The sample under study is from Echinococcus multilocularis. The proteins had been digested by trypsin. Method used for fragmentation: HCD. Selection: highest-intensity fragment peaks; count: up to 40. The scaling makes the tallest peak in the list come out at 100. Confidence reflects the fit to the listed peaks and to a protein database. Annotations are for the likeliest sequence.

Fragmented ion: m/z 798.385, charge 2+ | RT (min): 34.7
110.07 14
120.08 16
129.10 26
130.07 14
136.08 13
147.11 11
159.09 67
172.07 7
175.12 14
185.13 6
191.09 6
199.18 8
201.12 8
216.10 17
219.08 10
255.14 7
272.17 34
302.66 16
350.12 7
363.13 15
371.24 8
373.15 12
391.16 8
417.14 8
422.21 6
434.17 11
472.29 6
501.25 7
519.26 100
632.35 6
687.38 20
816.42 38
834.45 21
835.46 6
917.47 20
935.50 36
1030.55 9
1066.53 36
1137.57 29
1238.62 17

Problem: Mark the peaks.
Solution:
  175.12 y1 +R
  272.17 y2 +P
  371.24 y3 +V
  472.29 y4 +T
  687.38 y6 +SQ
  834.45 y7 +F
  935.50 y8 +T
  1066.53 y9 +M
  1137.57 y10 +A
  1238.62 y11 +T
  172.07 b2 +GN
  255.14 y2-NH3
  201.12 int TV
  216.10 int SQ
  120.08 Imm-F
  159.09 Imm-W

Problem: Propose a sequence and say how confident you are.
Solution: GNWTAMTFSQTVPR (0.99)

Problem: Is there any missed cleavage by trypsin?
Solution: No missed sites.